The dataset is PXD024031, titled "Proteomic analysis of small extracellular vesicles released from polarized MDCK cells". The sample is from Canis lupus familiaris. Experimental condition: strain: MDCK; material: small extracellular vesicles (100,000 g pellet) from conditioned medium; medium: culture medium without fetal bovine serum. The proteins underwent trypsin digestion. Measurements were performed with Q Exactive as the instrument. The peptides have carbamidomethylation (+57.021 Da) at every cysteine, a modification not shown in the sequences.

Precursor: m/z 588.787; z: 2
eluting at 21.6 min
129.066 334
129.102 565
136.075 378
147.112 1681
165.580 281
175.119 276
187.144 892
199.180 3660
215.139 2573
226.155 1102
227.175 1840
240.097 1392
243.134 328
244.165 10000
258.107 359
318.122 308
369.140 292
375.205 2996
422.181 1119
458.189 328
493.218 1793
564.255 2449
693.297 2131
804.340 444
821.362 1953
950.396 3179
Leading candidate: LLEQEAASCR, 0.99
Elemental formula: C47H81N15O18S | Theoretical neutral mass: 1175.5605 Da | Share of listed intensity explained: 56% | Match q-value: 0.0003 | Order not shown by the fragments: S8-C9
Explained peaks:
129.066 334 ?
129.102 565 ?
136.075 378 ?
147.112 1681 ?
165.580 281 ?
175.119 276 y(1)
187.144 892 ?
199.180 3660 a(2)
215.139 2573 LE-CO internal
226.155 1102 ?
227.175 1840 b(2)
240.097 1392 EQ-H2O internal
243.134 328 LE internal
244.165 10000 ?
258.107 359 EQ internal
318.122 308 y(2)-NH3
369.140 292 ?
375.205 2996 ?
422.181 1119 y(3)
458.189 328 EQEA internal
493.218 1793 y(4)
564.255 2449 y(5)
693.297 2131 y(6)
804.340 444 ?
821.362 1953 y(7)
950.396 3179 y(8)